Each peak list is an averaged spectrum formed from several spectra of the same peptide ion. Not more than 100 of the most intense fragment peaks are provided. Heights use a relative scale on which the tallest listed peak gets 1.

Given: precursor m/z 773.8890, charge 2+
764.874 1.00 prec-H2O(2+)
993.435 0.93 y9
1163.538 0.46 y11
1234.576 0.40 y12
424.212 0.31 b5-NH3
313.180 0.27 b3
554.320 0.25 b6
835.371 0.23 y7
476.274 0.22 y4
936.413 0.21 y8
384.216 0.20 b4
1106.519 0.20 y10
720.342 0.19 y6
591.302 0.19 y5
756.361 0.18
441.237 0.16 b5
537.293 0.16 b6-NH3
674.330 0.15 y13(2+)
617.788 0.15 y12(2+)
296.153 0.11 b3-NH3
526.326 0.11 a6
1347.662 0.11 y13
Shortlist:
- QAIAGLGTDEN[Deamidated]SLTR, 0.99
Calculated mass: 1545.7635 Da | Explained intensity: 97%

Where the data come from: In terms of species, the sample is from Zea mays. Peptide fragmentation: CID.